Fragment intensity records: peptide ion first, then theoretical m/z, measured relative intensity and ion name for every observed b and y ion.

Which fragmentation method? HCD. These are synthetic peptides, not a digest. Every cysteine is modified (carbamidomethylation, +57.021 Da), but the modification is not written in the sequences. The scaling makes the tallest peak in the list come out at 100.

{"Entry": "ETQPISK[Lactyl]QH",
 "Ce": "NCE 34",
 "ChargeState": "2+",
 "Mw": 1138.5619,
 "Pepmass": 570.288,
 "mass_to_charge": [156.077,231.098,284.135,286.145,342.687,359.156,391.214,456.209,484.251,492.753,569.293,571.283,684.367,781.420],
 "rel": [15,3,9,3,1,3,19,1,12,1,1,57,15,100],
 "label": ["y1","b2","y2","y4^2","y5^2","b3","y6^2","b4","y3","b8^2","b5","y4","y5","y6"]}

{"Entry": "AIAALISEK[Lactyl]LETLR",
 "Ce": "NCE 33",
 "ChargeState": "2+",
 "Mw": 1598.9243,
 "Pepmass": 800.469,
 "mass_to_charge": [175.119,185.128,256.166,288.203,327.203,389.251,440.287,518.293,631.377,831.493,960.536,1047.568,1160.652,1273.736,1344.773,1415.810],
 "rel": [69,35,66,8,62,15,29,12,14,21,19,100,68,25,15,14],
 "label": ["y1","b2","b3","y2","b4","y3","b5","y4","y5","y6","y7","y8","y9","y10","y11","y12"]}

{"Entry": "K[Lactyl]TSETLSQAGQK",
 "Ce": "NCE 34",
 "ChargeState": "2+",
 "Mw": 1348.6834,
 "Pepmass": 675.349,
 "mass_to_charge": [147.113,275.171,302.171,332.193,389.203,403.230,509.756,518.246,531.289,602.296,618.321,731.405,832.452,961.495,1048.527,1149.575],
 "rel": [14,3,36,19,13,28,1,7,11,3,42,24,41,20,100,37],
 "label": ["y1","y2","b2","y3","b3","y4","b9^2","b4","y5","b11^2","y6","y7","y8","y9","y10","y11"]}

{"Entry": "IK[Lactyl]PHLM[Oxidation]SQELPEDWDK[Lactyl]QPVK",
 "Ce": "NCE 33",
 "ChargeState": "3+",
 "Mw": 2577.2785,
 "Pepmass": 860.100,
 "mass_to_charge": [147.113,246.181,314.207,331.205,343.234,404.723,448.239,471.293,512.268,548.319,576.790,633.332,657.322,661.403,671.409,713.864,786.436,808.439,895.471,972.515,1023.529,1084.520,1087.542,1133.046,1152.572,1216.584,1216.594,1265.656,1313.637,1362.709,1426.721,1491.751],
 "rel": [15,4,38,1,44,4,3,8,15,8,24,2,48,8,25,3,19,12,7,22,10,2,36,1,44,22,22,28,100,5,3,1],
 "label": ["y1","y2","b2","b5^2","y3","b6^2","b7^2","y4","b8^2","b4","b9^2","b10^2","y10^2","b5","y5","y11^2","y6","b6","b7","y7","b8","y17^2","y8","y18^2","b9","y9","b19^2","b10","y10","b11","y11","b12"]}

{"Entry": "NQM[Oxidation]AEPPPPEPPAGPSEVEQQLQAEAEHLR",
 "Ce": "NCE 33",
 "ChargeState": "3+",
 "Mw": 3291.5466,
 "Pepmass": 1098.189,
 "mass_to_charge": [175.119,243.109,288.203,390.144,425.262,461.181,554.305,590.224,625.342,754.384,784.329,825.421,953.480,1045.019,1066.564,1093.545,1194.623,1206.593,1255.120,1303.646,1322.681,1352.172,1451.724,1550.792],
 "rel": [16,37,7,42,17,39,8,28,14,7,5,15,22,7,12,92,8,13,100,39,8,91,10,8],
 "label": ["y1","b2","y2","b3","y3","b4","y4","b5","y5","y6","b7","y7","y8","y19^2","y9","y20^2","y10","y22^2","y23^2","y24^2","y11","y25^2","y12","y13"]}

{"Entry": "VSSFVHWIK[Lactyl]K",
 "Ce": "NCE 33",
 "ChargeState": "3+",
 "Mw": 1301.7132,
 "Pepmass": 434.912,
 "mass_to_charge": [147.113,187.108,347.229,392.229,421.208,441.763,460.313,515.298,558.814,602.330,646.392,783.451,882.520,1029.588],
 "rel": [33,15,100,54,5,11,43,7,10,15,75,64,20,5],
 "label": ["y1","b2","y2","y5^2","b4","y6^2","y3","y7^2","y8^2","y9^2","y4","y5","y6","y7"]}

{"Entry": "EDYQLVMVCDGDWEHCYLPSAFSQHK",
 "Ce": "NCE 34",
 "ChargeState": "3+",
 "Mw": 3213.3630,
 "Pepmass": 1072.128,
 "mass_to_charge": [147.113,245.077,284.172,408.140,499.262,536.199,646.331,649.283,717.368,895.409,901.453,981.434,1014.537,1118.962,1168.497,1177.600,1234.017,1283.551,1337.631,1474.690],
 "rel": [17,38,32,20,20,23,13,26,15,17,100,18,15,11,15,21,15,9,25,16],
 "label": ["y1","b2","y2","b3","y4","b4","y5","b5","y6","y14^2","y8","y16^2","y9","y18^2","y19^2","y10","y20^2","y21^2","y11","y12"]}

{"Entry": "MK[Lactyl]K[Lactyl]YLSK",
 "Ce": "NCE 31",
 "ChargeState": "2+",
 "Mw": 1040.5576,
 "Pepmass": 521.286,
 "mass_to_charge": [147.113,234.145,332.164,347.229,348.175,355.708,448.233,455.766,510.292,532.280,695.343,710.408,808.427,895.459,910.524],
 "rel": [40,61,32,25,1,1,2,16,34,31,12,100,4,3,57],
 "label": ["y1","y2","b2","y3","b4^2","y5^2","b6^2","y6^2","y4","b3","b4","y5","b5","b6","y6"]}

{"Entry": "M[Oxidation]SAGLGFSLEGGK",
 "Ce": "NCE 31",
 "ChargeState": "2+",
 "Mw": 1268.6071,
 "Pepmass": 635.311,
 "mass_to_charge": [147.113,204.134,235.075,261.156,306.112,363.133,369.195,390.198,397.706,454.248,476.217,503.282,590.314,737.383,767.339,794.404,880.423,907.488,964.510,1035.547,1122.579],
 "rel": [38,12,42,60,29,29,2,25,2,1,9,10,18,32,1,100,1,9,38,15,3],
 "label": ["y1","y2","b2","y3","b3","b4","y7^2","y4","y8^2","y9^2","b5","y5","y6","y7","b8","y8","b9","y9","y10","y11","y12"]}